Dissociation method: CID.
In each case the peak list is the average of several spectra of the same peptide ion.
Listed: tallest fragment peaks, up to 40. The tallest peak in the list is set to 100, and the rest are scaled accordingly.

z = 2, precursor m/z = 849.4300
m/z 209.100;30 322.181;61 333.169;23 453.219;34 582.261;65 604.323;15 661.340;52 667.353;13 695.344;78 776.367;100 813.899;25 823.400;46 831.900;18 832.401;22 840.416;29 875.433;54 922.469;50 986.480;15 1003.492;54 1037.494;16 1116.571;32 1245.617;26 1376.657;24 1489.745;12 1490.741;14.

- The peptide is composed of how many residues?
  The peptide has 16 residues.

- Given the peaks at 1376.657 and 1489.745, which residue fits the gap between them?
  The step is 113.088; leucine or isoleucine (L/I) has residue mass 113.084 and matches it.

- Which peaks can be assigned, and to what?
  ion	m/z
b2	209.100
b3	322.181
y3	333.169
b4	453.219
b5	582.261
y6	604.323
y7	661.340
a6	667.353
b6	695.344
y8	776.367
y15++	813.899
b7	823.400
p-H2O++	840.416
y9	875.433
b8	922.469
y10	1003.492
b9	1037.494
y11	1116.571
y12	1245.617
y13	1376.657
y14	1489.745
y14 iso1	1490.741

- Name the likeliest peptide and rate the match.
  AHLMEIQVN(deam)GGTIADK (confidence 0.99)